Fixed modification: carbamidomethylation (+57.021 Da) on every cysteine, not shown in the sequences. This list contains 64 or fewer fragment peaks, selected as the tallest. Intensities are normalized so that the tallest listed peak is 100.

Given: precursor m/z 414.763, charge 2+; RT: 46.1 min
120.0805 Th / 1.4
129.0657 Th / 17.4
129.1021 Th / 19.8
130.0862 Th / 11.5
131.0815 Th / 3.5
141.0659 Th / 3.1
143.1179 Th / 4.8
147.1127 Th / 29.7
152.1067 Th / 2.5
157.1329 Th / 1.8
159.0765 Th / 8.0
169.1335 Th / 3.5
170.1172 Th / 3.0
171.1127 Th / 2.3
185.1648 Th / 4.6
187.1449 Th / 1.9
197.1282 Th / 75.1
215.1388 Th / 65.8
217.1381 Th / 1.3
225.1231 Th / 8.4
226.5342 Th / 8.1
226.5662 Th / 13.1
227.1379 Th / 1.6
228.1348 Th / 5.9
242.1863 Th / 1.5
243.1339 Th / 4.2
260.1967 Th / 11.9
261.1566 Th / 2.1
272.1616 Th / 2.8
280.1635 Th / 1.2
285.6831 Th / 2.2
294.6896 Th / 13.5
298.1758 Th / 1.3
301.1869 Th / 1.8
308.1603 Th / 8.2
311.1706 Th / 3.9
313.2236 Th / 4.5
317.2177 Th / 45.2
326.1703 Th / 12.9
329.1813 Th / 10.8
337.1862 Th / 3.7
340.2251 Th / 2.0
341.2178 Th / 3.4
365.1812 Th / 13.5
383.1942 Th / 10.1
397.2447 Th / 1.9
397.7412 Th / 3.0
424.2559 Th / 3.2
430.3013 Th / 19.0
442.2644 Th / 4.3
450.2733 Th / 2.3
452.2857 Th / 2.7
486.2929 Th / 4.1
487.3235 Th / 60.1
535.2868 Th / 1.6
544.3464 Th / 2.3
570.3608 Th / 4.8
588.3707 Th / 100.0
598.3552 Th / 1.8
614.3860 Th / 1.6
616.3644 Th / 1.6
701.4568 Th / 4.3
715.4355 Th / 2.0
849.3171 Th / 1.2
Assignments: [(129.1021, "y_1-H2O"), (130.0862, "y_1-NH3"), (147.1127, "y_1"), (242.1863, "y_2-H2O"), (260.1967, "y_2"), (487.3235, "y_4"), (715.4355, "y_6")]
Best candidate: LIDNILK
Certainty: 60%
Other contenders: none
Neutral mass: 827.511 Da

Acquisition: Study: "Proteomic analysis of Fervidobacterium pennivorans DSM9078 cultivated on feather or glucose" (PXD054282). The sample was taken from Fervidobacterium pennivorans DSM 9078. Recorded for this sample: strain: DSM 9078; genome: CP003260. Proteins were proteolysed with trypsin. The instrument used was Orbitrap Exploris 480.